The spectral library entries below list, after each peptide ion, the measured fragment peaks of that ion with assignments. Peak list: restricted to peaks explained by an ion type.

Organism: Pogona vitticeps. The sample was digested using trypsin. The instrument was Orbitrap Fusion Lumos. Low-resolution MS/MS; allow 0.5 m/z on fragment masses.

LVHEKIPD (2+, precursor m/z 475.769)
185.22=19 a_2
213.23=5 b_2
231.16=65 y_2
344.28=4 y_3
350.32=13 b_3
369.89=100 y_6(2+)
419.54=20 y_7(2+)
472.37=7 y_4
479.36=10 b_4
480.31=4 b_4 iso1
583.33=4 y_5-H2O
589.39=4 b_5-H2O
601.38=10 y_5
607.40=22 b_5
702.48=21 b_6-H2O
720.48=28 b_6
738.42=20 y_6
Match probability: 99%

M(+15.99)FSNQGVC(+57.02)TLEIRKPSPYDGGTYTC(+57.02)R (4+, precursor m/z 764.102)
267.18=31 a_2
295.24=16 b_2
700.38=19 y_5
810.90=53 y_21(3+)
814.44=58 y_7
885.81=39 y_15(2+)
920.81=73 y_24(3+)
929.48=39 y_8
950.69=45 y_16(2+)
969.71=29 y_25(3+)
1057.77=49 y_18(2+)
1092.51=20 y_9
1137.82=100 y_19(2+)
1189.50=20 y_10
1215.78=59 y_21(2+)
1373.63=15 y_12
Match probability: 99%